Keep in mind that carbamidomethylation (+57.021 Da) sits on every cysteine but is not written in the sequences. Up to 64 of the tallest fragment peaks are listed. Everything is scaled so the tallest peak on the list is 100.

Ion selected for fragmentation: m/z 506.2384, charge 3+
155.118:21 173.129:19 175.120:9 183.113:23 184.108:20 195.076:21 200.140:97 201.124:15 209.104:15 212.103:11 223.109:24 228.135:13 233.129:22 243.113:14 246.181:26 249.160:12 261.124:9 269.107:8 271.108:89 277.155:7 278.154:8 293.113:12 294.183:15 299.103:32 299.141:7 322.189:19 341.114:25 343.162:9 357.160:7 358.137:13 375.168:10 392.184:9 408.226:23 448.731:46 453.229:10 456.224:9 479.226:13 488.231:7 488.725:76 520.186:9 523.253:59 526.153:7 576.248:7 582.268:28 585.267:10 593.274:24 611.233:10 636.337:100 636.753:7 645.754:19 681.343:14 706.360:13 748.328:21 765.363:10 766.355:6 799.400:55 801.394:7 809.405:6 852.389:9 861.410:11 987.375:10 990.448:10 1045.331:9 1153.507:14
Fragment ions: 456.224 y4; 585.267 y5 +E; 748.328 y6 +Y; 861.410 y7 +I; 990.448 y8 +E; 1153.507 y9 +Y; 201.124 b2 +IS; 183.113 b2-H2O; 173.129 a2
Peptide matches:
1. ISYYEIYEGHDK (90%)
PTMs: none
Precursor mass error: +3.4 ppm
Matched intensity: 10%
Backbone bonds with an ion: 7 of 11
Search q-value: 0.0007
Order taken from the database: I1-S2, G9-K12

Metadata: Sample conditions: organism: Plasmodium falciparum; strain: NF54; extract: streptavidin pull-down of biotinylated proteins; method: nanoLC-MS/MS Orbitrap Exploris 480 DDA positive mode. Proteolytic enzyme: trypsin. For these spectra the fragmentation method was HCD.